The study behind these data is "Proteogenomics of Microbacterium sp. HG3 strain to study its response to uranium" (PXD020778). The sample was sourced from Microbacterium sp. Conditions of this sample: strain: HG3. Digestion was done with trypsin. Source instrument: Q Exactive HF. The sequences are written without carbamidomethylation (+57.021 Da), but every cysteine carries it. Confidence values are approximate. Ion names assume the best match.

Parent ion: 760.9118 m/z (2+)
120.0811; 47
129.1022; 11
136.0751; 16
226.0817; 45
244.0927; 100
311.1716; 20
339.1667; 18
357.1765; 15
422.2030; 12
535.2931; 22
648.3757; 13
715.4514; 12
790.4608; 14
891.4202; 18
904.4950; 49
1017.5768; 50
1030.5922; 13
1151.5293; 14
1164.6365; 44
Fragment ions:
| m/z | ion |
|---|---|
| 422.2030 | y4 |
| 535.2931 | y5 +L |
| 648.3757 | y6 +I |
| 790.4608 | y8 +AA |
| 904.4950 | y9 +N |
| 1017.5768 | y10 +L |
| 1164.6365 | y11 +F |
| 244.0927 | b2 +EN |
| 357.1765 | b3 +I |
| 129.1022 | y1-H2O |
| 226.0817 | b2-H2O |
| 339.1667 | b3-H2O |
| 120.0811 | Imm-F |
Peptide call: ENIFLNAAILGMSK, firm, 99%
Intensity explained: 83%
Cleavages seen: 8 of 13
Observed mass: 1519.809 Da